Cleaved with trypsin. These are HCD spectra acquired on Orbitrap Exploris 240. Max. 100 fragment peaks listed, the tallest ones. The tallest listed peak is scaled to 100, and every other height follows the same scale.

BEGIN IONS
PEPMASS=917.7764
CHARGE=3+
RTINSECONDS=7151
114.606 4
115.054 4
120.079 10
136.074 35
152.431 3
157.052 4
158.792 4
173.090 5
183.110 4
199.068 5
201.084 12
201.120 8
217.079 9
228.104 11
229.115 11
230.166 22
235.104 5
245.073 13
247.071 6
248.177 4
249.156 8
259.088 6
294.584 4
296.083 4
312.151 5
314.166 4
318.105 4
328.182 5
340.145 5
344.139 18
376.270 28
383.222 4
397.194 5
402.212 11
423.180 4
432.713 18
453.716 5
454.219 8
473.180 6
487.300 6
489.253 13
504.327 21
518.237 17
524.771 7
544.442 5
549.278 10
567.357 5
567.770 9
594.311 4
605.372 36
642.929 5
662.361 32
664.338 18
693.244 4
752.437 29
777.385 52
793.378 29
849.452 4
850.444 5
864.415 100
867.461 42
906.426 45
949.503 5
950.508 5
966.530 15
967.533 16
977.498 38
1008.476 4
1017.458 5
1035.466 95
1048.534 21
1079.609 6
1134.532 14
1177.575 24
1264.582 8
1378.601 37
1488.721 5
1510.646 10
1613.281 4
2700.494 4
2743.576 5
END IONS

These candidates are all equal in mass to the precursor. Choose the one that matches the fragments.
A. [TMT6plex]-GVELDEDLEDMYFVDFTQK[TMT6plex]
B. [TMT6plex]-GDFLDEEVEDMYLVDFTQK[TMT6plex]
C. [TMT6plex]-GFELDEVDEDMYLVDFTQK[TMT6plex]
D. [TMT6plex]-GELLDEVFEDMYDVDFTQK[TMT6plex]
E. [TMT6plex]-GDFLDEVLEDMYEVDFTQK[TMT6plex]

B

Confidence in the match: 0.99
Assigned peaks: F immonium 120.08; Y immonium 136.07; internal LD-CO 201.12; internal DE-CO 217.08; internal LD 229.12; whole tag 230.17; internal DE 245.07; internal DM 247.07; internal EE 259.09; internal LVD 328.18; internal VED 344.14; y1 376.27; b2 402.21; internal DEEV 473.18; y2-NH3 487.30; y2 504.33; b3 549.28; y3 605.37; b4 662.36; y4 752.44; b5 777.39; y5-H2O 849.45; y5-NH3 850.44; y5 867.46; b6 906.43; y6-NH3 949.50; y6-NH3 13C 950.51; y6 966.53; y6 13C 967.53; b7-H2O 1017.46; b7 1035.47; y7 1079.61; b8 1134.53; b10 1378.60